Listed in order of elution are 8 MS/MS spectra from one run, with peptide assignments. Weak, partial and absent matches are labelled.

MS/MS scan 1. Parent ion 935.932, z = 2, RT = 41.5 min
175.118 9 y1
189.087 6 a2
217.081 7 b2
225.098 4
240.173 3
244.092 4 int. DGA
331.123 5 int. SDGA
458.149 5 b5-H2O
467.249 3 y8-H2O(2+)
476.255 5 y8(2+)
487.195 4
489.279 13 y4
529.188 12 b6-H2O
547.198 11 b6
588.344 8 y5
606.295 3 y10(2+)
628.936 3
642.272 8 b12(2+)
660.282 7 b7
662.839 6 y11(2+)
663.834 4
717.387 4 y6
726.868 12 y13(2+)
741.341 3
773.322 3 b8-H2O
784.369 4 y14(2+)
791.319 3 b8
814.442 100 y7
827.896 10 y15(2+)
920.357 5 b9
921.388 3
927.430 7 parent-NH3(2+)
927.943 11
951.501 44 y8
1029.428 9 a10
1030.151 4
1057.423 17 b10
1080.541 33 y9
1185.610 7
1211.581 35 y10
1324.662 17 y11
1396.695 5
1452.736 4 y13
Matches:
1. SESDGALMEHPEVSQVR [99%]
Molecular formula: C76H123N23O30S
Share of listed intensity explained: 89%

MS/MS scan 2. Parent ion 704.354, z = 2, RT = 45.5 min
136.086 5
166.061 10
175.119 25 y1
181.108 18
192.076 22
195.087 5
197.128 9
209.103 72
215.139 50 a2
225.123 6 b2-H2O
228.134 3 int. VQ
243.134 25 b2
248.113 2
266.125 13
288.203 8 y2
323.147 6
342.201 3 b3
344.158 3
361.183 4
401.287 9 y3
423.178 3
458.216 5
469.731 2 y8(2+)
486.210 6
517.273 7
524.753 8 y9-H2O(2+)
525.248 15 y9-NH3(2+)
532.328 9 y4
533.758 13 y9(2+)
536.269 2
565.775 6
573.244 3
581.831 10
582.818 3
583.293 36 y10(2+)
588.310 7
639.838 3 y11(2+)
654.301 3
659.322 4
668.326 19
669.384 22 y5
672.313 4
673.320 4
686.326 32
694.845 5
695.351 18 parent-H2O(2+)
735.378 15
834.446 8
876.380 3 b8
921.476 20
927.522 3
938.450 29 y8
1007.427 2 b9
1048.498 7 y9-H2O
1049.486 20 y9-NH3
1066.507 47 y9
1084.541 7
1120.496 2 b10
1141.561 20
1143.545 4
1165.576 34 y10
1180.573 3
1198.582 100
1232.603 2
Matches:
1. EIVQDGD[-18.0106]HMIIR [45%]
2. EIVQD[-18.0106]GDHMIIR [45%]

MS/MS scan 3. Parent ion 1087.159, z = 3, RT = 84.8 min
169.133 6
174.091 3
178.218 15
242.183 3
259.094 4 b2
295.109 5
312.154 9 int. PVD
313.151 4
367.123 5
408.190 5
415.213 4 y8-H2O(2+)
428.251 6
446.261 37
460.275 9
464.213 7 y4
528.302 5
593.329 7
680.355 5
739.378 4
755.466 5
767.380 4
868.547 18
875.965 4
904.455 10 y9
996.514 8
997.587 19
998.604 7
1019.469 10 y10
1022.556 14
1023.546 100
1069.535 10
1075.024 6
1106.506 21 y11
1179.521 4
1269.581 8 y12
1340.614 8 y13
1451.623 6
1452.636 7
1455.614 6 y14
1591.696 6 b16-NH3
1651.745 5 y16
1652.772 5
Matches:
1. EEGNPVASLGHSEAETPVDAYSN[+0.9840]GQAALMGEK [90%]
Molecular formula: C136H211N37O54S
Share of listed intensity explained: 23%

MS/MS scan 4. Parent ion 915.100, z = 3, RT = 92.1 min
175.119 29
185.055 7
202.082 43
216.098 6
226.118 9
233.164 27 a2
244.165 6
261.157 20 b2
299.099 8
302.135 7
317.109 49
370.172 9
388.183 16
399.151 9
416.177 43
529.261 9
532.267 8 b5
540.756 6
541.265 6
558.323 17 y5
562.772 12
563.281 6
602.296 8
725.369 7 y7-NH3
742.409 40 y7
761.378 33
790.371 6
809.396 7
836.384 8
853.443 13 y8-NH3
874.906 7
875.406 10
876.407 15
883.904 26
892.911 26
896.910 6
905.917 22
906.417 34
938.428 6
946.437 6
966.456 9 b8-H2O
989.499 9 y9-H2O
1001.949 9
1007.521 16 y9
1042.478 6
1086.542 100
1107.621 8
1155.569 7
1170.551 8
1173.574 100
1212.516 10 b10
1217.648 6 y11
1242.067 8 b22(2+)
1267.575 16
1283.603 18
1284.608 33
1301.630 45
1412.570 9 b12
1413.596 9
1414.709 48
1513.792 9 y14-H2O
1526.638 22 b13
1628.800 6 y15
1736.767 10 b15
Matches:
1. FIVDGWHEMD[-18.0106]AENPLHQPSPSLNK [25%]
2. FIVD[-18.0106]GWHEMDAENPLHQPSPSLNK [10%]
3. other [65%]

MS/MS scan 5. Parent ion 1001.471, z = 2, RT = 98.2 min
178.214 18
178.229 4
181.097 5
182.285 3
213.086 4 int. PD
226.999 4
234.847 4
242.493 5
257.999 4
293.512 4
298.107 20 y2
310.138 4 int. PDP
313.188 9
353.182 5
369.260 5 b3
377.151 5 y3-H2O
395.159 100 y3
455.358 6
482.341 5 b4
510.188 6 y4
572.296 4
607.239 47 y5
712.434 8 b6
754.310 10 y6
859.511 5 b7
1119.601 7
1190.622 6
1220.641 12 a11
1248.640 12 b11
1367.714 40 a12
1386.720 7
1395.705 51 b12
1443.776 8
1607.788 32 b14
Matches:
1. RIVITEFGTC[+57.0215]AFPDPC[+47.9847]K [85%]
2. other [15%]
Molecular formula: C87H136N22O28S2
Share of listed intensity explained: 78%

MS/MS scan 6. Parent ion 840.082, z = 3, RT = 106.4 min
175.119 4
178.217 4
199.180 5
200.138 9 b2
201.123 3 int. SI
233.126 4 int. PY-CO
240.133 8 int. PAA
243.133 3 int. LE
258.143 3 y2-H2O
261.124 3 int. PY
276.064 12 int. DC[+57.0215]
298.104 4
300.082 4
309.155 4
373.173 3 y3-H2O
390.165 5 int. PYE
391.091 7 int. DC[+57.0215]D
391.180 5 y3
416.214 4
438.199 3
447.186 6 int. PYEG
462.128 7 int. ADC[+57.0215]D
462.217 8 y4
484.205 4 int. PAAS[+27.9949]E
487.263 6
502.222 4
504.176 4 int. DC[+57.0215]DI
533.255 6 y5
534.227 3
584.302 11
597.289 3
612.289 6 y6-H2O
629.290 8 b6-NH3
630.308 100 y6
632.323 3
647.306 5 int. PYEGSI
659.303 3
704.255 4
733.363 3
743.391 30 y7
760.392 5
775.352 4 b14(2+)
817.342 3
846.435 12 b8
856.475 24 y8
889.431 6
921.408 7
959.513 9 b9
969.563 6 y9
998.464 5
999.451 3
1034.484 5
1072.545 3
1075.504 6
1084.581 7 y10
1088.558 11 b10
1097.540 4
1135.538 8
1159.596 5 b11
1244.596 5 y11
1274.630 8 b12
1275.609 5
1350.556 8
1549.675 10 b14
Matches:
1. AKPYEGSILEADC[+57.0215]DILIPAAS[+27.9949]EK [90%]
Molecular formula: C110H176N26O39S
Share of listed intensity explained: 71%

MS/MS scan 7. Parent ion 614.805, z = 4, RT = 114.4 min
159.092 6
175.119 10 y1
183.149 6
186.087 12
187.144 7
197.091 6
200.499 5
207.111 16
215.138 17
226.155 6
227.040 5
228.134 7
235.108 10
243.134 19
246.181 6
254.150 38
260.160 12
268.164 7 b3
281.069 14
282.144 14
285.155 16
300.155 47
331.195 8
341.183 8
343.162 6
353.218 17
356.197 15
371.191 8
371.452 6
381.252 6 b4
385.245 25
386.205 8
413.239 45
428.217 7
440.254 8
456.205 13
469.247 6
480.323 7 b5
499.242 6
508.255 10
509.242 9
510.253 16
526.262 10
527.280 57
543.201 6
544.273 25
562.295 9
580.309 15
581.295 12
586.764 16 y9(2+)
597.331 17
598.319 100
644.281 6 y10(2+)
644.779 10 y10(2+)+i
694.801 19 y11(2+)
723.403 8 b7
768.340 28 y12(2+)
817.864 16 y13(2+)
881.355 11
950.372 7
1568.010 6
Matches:
1. GPLLVQDVVFTDEMAHFD[-18.0106]RER [25%]
2. GPLLVQDVVFTDEMAHFDRE[-18.0106]R [5%]
3. GPLLVQDVVFTDE[-18.0106]MAHFDRER [5%]
4. other [65%]

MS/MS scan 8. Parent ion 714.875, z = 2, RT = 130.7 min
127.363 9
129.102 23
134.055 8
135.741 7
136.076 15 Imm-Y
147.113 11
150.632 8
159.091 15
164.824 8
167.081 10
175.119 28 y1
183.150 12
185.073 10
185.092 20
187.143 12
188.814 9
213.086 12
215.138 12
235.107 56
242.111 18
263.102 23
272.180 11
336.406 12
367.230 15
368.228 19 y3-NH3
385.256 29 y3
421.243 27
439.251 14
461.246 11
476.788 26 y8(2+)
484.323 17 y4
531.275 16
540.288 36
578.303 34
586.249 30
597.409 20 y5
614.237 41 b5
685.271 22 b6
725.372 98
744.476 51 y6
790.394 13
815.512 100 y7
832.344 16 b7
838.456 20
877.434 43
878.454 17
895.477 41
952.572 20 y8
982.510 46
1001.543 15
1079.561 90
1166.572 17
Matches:
1. C[+39.9949]YGLHAFIVPIR [70%]
2. other [30%]

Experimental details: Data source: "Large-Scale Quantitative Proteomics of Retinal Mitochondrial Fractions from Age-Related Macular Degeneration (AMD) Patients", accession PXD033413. Sample source (organism): Homo sapiens. The sample: material: retinal pigment epithelium, organelle-enriched fraction; clinical group: no AMD (Minnesota Grading System stage 1). The enzyme used for digestion was trypsin. Instrument of acquisition: Orbitrap Fusion Lumos.